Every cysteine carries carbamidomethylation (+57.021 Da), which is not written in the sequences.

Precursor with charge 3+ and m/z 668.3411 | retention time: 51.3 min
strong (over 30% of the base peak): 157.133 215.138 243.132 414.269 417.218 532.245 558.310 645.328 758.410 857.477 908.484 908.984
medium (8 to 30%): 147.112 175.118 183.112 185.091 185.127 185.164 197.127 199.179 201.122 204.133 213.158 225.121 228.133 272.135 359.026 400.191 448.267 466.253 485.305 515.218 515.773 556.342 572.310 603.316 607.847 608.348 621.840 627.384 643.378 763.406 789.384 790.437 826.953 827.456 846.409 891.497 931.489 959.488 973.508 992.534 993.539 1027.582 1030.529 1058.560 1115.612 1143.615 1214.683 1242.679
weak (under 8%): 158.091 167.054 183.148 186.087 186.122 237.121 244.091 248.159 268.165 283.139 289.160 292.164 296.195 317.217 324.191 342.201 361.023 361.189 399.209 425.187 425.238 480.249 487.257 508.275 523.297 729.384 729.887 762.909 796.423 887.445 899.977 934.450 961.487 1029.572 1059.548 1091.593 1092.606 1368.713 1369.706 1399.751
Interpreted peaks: {"y1-17": 158.091, "y1": 175.118, "b2": 244.091, "y8^2": 515.773, "y10^2": 621.840, "y6-17": 729.384, "b9": 973.508, "y8": 1030.529, "y10": 1242.679}
Ranked matches:
  ENEAFAVLVFHDITELR (confidence 60%)
Precursor neutral mass: 2002.001 Da
Likely also present: AIYKRPEDGIVLIDQNR [z=3] - b2 185.127, y2 289.160, y3 417.218, y4 532.245, y5 645.328, y6 758.410, y7 857.477, y9 1027.582, b10 1143.615, y12 1368.713

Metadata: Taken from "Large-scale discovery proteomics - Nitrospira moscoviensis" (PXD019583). Biological source: Nitrospira moscoviensis. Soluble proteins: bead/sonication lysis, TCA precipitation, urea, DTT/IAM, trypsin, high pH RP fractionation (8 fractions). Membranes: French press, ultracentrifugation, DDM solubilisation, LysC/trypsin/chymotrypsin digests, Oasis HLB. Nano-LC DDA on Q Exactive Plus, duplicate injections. Experimental condition: run type: fraction series; strain: M-1; genome: NZ_CP011801.1; material: cells; medium: NOB mineral salts medium with nitrite; setting: membrane bioreactor, steady state; extract: soluble protein fraction, high pH reversed-phase fractionated; fraction: high pH fraction 4. The sample was digested using trypsin.